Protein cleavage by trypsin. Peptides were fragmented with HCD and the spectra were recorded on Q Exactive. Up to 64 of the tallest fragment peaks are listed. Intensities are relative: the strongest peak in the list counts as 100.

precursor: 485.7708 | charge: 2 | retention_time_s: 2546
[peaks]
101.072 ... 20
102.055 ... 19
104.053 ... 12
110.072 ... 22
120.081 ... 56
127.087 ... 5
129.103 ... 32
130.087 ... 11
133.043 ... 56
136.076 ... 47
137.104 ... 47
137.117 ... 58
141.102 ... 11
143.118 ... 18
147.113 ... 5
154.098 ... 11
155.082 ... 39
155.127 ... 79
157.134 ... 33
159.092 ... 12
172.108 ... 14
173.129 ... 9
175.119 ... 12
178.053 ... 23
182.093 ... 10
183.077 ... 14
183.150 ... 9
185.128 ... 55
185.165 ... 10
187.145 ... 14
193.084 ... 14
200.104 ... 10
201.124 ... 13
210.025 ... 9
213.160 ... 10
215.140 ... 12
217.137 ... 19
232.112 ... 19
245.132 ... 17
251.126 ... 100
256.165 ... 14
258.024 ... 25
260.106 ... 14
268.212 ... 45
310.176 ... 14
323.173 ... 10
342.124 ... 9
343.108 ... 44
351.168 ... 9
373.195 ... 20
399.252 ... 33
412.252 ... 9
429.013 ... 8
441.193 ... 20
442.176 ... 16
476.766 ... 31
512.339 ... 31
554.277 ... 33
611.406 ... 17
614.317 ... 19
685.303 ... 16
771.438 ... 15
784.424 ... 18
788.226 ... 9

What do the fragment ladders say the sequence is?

The precursor, m/z 485.7708 with charge state 2+, has neutral mass 969.527 Da.

y series read C-terminus first; origin at water plus a proton (19.018):
y1 155.127: +136.109 = K(+8.01)
y2 268.212: +113.085 = L/I
y3 399.252: +131.040 = M
y4 512.339: +113.087 = L/I
y5 611.406: +99.067 = V
y6 771.438: +160.032 = C(+57.02)
Final y -> MH+: 199.10 = a mass that would fit A + Q

Putting the steps together: [gap 199.10]C(cam)VLMLK(+8). This is not a full sequence. Leu and Ile weigh the same, so both are written L.

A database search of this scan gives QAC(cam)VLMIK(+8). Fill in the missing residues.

199.10: QA, 199.096 by calculation
Its calculated mass is 969.523 Da, and the precursor gives 969.527.

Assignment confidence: near certain, 99%
Peak labels:
* 155.127 = y1
* 268.212 = y2
* 399.252 = y3
* 512.339 = y4
* 611.406 = y5
* 771.438 = y6
* 200.104 = b2
* 137.117 = y1-18
* 182.093 = b2-18
* 183.077 = b2-17
* 342.124 = b3-18
* 343.108 = b3-17
* 441.193 = b4-18
* 442.176 = b4-17
* 554.277 = b5-18
* 101.072 = a1
* 172.108 = a2
* 476.766 = p-18^2
* 104.053 = immonium M
* 133.043 = immonium C(cam)